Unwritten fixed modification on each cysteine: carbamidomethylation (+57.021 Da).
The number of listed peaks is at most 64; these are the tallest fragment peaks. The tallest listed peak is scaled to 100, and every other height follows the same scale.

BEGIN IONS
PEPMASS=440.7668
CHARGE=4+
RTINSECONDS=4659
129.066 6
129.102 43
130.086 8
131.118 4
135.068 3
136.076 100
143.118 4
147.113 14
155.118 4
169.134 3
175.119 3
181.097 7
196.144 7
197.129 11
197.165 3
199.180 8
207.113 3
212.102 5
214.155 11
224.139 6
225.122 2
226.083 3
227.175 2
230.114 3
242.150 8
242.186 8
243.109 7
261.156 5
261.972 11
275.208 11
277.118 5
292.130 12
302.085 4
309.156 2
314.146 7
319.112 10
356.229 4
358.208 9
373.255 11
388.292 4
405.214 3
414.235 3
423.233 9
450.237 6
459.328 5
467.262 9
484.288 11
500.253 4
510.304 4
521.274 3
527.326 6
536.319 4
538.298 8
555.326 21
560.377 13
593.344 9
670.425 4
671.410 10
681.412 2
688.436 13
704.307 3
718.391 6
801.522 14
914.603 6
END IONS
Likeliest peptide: KLNQAYQILQTALKK
Conf.: 0.55
Next best: KINQAYQILQTALKK, probability 0.40
Fragment matches (top candidate): [(129.102, "y1-H2O"), (130.086, "y1-NH3"), (136.076, "immonium Y"), (147.113, "y1"), (199.180, "internal IL-CO"), (212.102, "internal QT-H2O"), (214.155, "internal QI-CO"), (227.175, "internal IL"), (230.114, "internal QT"), (242.150, "internal QI"), (242.186, "b2"), (243.109, "internal NQ"), (275.208, "y2"), (292.130, "internal YQ"), (314.146, "internal NQA"), (356.229, "b3"), (388.292, "y3"), (405.214, "internal YQI"), (414.235, "internal LQTA"), (459.328, "y4"), (467.262, "b4-NH3"), (484.288, "b4"), (538.298, "b5-NH3"), (555.326, "b5"), (560.377, "y5"), (670.425, "y6-H2O"), (671.410, "y6-NH3"), (688.436, "y6"), (718.391, "b6"), (801.522, "y7"), (914.603, "y8")]

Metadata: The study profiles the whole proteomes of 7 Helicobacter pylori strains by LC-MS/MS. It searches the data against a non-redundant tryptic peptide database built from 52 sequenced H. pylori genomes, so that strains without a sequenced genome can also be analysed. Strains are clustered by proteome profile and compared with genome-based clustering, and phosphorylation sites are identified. The sample: organism: Helicobacter pylori. Digestion of the proteins employed trypsin.